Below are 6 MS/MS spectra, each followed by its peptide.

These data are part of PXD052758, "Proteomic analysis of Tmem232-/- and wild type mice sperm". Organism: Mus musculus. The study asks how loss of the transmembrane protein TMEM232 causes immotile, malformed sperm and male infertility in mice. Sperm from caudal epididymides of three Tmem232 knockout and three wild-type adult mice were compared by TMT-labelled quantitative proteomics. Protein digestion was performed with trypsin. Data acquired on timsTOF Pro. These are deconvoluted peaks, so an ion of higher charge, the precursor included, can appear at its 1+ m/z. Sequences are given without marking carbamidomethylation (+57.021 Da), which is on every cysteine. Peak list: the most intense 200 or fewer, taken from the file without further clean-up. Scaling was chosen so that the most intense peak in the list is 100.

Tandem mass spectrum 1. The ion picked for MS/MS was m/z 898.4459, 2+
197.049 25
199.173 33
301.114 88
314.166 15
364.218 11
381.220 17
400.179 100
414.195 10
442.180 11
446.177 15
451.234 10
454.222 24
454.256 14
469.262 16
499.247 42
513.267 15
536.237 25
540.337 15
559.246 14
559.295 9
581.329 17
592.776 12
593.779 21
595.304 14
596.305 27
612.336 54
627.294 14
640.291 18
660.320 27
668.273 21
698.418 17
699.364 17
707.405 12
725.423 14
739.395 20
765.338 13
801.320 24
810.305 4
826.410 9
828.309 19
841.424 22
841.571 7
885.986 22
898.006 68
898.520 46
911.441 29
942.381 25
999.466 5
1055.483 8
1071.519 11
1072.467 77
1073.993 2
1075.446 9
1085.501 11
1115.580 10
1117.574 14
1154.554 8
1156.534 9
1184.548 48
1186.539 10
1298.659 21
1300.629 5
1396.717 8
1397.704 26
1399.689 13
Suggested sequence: NADVVLLCGDLNMHPK
ID confidence: 99%
Alternative assignments: nothing close
Formula: C76H126N22O24S2
Mass error: +0.9 ppm
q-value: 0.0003
Marked peaks:
b(3)	301.114
y(3)	381.220
b(4)	400.179
b(5)	499.247
y(9)^2	536.237
y(10)^2	592.776
b(6)-17	595.304
b(6)	612.336
b(7)-18	707.405
b(7)	725.423
y(6)	739.395
y(15)^2	841.424
y(8)	911.441
y(10)	1184.548
y(12)	1396.717

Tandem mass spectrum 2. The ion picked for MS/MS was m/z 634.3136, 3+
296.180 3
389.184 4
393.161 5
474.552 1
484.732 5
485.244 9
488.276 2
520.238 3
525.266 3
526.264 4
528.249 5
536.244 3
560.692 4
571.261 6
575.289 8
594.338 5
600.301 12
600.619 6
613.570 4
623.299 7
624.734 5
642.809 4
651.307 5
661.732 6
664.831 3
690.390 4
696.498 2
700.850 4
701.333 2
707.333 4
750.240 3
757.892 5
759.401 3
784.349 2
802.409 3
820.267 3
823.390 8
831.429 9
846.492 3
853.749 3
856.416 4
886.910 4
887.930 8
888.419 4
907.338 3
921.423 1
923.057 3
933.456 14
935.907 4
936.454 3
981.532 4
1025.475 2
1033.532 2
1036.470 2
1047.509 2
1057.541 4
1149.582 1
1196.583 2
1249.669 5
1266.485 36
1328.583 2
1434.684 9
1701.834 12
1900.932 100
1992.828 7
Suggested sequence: KEMISELHSSAAEGNVAK
ID confidence: 90%
Alternative assignments: nothing close
Formula: C79H133N23O29S
Mass error: -9.0 ppm
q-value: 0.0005
Marked peaks:
b(3)	389.184
b(4)-17	485.244
y(5)	488.276
y(6)-17	600.301
b(12)^2	642.809
b(13)^2	707.333
y(8)	759.401
b(15)-17^2	784.349
b(7)	831.429
y(17)^2	886.910
y(10)	933.456
b(11)-17	1196.583
prec	1900.932

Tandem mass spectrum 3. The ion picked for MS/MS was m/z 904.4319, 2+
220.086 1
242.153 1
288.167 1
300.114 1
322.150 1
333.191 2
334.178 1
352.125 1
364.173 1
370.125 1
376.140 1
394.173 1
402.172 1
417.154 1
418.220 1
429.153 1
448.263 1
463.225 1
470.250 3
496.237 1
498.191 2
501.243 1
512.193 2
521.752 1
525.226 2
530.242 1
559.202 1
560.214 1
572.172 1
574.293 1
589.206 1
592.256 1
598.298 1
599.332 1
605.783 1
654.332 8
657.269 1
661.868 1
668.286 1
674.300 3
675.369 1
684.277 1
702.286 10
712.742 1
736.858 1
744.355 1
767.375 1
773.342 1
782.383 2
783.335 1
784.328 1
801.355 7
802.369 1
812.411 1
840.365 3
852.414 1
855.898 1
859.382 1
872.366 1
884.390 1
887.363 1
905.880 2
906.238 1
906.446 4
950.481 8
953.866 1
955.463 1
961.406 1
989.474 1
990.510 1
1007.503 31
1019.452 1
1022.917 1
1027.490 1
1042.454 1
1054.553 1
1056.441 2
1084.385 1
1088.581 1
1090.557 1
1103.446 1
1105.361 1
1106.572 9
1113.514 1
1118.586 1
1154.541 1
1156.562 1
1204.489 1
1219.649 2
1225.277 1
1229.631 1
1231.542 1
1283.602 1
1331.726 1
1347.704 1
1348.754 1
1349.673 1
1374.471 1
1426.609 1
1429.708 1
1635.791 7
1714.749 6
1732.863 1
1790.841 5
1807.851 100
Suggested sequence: GDQCQLVGPAQPSHWK
ID confidence: 99%
Alternative assignments: nothing close
Formula: C78H118N24O24S
Mass error: +1.2 ppm
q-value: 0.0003
Marked peaks:
internal PSH	322.150
y(2)	333.191
internal QCQ	417.154
y(3)	470.250
b(5)-17	572.172
b(5)	589.206
y(5)	654.332
b(6)-18	684.277
b(6)	702.286
y(6)	782.383
b(7)-18	783.335
b(7)-17	784.328
b(7)	801.355
b(8)-18	840.365
y(8)	950.481
y(9)	1007.503
y(10)	1106.572
y(11)	1219.649
y(12)	1347.704
y(14)	1635.791
prec	1807.851

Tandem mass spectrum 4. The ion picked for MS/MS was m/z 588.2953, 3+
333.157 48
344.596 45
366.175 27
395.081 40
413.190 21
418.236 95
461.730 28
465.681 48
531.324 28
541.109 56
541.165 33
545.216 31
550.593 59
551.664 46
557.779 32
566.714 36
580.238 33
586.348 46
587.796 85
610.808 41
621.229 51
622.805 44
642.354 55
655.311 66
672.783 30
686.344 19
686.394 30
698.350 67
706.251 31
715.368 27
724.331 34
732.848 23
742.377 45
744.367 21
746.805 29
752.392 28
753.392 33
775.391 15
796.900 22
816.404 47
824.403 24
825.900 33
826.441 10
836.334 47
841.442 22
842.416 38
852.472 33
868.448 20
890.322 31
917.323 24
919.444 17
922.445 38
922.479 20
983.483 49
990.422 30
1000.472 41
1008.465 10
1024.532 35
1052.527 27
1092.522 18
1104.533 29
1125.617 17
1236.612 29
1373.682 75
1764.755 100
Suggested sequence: LEFHQSVFDELRDK
ID confidence: 99%
Alternative assignments: nothing close
Formula: C79H119N21O25
Mass error: -2.6 ppm
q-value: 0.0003
Marked peaks:
internal FHQ	413.190
y(3)	418.236
y(7)^2	461.730
y(4)	531.324
y(5)-18	642.354
b(5)	655.311
b(6)-18	724.331
b(12)-18^2	742.377
y(6)	775.391
y(13)-18^2	816.404
b(7)-17	824.403
y(7)	922.479
y(10)	1236.612
y(11)	1373.682

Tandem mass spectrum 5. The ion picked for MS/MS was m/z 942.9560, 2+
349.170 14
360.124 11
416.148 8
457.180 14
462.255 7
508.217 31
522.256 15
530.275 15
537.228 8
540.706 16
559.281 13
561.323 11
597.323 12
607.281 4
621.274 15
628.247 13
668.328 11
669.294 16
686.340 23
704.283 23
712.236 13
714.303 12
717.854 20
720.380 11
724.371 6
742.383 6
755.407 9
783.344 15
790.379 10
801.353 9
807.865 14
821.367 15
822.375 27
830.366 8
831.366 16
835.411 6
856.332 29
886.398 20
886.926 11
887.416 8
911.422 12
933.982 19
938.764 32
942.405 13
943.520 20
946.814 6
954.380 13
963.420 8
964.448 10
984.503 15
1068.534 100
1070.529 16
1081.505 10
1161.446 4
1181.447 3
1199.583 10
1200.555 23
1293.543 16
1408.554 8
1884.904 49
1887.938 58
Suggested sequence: LIQDDTMPESGHVLDSK
ID confidence: 90%
Alternative assignments: nothing close
Formula: C79H129N21O30S
Mass error: +2.1 ppm
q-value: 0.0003
Marked peaks:
y(3)	349.170
y(4)	462.255
internal PESGH	508.217
y(5)	561.323
internal PESGHV	607.281
b(6)-18	668.328
b(6)	686.340
y(7)	755.407
y(15)-17^2	821.367
y(16)^2	886.398
y(10)	1068.534
y(11)	1199.583
prec	1884.904

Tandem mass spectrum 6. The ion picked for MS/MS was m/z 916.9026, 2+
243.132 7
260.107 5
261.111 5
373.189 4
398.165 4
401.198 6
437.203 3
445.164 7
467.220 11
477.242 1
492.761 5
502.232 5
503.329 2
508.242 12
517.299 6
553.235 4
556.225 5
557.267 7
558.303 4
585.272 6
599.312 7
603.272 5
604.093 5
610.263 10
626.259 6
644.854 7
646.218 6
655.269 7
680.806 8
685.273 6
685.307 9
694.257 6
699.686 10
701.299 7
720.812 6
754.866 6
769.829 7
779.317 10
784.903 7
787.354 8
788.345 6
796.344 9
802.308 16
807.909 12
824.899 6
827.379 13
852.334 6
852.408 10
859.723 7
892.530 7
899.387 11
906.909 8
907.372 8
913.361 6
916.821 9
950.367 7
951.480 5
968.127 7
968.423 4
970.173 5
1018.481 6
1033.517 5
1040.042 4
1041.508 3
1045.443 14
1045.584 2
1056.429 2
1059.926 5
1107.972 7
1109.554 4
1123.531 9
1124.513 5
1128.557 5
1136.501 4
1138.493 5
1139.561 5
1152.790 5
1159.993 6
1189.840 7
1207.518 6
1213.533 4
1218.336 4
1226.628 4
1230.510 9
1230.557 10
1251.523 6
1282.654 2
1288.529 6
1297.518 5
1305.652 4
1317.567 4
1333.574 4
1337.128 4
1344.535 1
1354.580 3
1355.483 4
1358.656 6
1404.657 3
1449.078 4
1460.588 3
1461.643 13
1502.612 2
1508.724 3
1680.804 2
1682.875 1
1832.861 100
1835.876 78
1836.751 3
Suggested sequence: CVLETGQQMTNCTYK
ID confidence: 90%
Alternative assignments: nothing close
Formula: C74H121N21O27S3
Mass error: +0.2 ppm
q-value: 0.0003
Marked peaks:
b(2)	260.107
b(3)	373.189
b(4)	502.232
y(4)-18	553.235
b(5)-18	585.272
b(5)	603.272
y(5)	685.307
y(13)^2	787.354
b(7)	788.345
b(8)-17	899.387
y(8)	1045.443
y(10)	1230.510
y(12)	1460.588